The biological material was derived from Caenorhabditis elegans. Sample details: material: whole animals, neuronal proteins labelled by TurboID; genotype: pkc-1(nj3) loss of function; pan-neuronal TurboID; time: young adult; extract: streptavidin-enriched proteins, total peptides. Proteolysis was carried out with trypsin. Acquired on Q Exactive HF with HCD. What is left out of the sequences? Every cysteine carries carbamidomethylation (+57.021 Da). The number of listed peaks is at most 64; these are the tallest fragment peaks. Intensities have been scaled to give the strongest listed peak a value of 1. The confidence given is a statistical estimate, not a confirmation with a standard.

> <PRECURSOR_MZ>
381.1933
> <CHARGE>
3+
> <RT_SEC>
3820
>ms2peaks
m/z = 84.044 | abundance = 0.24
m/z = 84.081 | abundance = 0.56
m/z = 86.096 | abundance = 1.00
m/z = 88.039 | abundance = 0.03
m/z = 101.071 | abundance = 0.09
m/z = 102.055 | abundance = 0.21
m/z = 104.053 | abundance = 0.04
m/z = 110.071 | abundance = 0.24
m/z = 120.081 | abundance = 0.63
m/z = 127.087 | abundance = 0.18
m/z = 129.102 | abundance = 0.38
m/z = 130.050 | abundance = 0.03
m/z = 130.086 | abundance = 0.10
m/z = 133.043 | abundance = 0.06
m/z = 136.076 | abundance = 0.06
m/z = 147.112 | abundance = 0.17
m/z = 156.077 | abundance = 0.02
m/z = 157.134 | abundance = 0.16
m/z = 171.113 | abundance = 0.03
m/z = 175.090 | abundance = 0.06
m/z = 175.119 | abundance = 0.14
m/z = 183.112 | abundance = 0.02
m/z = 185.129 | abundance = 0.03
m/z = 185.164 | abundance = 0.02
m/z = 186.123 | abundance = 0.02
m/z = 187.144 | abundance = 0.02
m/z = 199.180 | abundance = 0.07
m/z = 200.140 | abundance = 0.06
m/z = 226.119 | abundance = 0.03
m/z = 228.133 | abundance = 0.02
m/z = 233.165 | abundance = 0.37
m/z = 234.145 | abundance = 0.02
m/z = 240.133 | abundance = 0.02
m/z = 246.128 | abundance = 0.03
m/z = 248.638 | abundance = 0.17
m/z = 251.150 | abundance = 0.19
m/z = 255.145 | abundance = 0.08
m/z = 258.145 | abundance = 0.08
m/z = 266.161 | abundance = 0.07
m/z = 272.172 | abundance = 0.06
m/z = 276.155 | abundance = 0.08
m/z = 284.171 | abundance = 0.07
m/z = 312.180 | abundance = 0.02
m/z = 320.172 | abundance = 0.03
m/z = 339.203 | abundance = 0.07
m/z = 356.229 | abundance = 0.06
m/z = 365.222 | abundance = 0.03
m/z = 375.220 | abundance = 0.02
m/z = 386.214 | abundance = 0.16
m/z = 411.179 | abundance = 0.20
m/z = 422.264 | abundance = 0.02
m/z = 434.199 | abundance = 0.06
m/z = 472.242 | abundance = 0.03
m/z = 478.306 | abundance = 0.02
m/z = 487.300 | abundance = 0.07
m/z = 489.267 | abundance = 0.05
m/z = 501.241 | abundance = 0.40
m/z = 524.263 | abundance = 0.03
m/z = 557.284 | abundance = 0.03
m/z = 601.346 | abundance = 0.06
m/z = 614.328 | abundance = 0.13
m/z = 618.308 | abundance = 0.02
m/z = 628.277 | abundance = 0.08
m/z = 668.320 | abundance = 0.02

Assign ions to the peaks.
86.10 = immonium L/I, 84.08 = immonium K-NH3, 129.10 = y1-H2O, 84.04 = immonium E-H2O, 110.07 = immonium H, 102.06 = immonium E, 411.18 = b3, 251.15 = b2, 147.11 = y1, 130.09 = y1-NH3, 276.16 = y2, 258.15 = y2-H2O, 133.04 = immonium C(cam), 489.27 = y4, 472.24 = y4-NH3, 524.26 = b4, 375.22 = y3, 618.31 = y5

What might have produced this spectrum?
{"IHCLENVEK": 0.99}